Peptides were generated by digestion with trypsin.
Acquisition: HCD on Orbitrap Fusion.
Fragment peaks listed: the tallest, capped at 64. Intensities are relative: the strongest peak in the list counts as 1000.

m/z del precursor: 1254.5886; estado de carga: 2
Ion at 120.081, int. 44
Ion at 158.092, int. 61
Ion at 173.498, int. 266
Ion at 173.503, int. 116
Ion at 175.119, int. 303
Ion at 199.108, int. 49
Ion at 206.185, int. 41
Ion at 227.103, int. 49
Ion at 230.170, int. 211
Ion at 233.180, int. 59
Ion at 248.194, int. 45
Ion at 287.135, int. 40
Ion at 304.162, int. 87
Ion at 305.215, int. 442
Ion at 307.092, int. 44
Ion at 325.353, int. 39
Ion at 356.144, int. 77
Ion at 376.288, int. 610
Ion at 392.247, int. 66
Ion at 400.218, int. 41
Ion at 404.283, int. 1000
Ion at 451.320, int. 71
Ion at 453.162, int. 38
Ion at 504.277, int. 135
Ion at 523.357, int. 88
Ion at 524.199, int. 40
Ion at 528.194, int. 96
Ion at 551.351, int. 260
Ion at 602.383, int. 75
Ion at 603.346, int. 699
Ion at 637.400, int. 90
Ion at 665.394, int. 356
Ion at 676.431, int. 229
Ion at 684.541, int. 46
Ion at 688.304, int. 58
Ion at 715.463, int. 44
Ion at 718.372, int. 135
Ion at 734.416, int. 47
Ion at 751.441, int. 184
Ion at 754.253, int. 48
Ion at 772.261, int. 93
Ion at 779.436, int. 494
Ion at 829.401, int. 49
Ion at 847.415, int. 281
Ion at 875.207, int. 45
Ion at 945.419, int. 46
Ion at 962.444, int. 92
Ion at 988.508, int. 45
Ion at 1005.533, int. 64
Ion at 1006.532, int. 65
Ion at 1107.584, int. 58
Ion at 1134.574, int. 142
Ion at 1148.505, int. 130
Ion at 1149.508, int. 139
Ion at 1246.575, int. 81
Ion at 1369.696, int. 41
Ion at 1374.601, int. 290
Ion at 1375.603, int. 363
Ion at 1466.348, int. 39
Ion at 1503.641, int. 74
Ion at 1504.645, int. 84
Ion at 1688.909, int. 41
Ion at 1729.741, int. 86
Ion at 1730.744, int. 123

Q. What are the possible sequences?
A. (+304.21)-VFNNPEEPEGEDEDVSLER - 99%

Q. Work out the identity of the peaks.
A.
120.081 Imm-F
158.092 y1-NH3
175.119 y1
199.108 internal PE-CO
227.103 internal PE
287.135 y2-NH3
304.162 y2
305.215 tag ion
356.144 internal PEE
376.288 a1
400.218 y3-NH3
404.283 b1
504.277 y4
523.357 a2
528.194 internal PEGED
551.351 b2
603.346 y5
637.400 a3
665.394 b3
718.372 y6
751.441 a4
779.436 b4
829.401 y7-H2O
847.415 y7
945.419 y8-NH3
962.444 y8
988.508 b6-NH3
1005.533 b6
1006.532 b6 M+1
1134.574 b7
1148.505 y10
1149.508 y10 M+1
1374.601 y12
1375.603 y12 M+1
1503.641 y13
1504.645 y13 M+1
1729.741 y15
1730.744 y15 M+1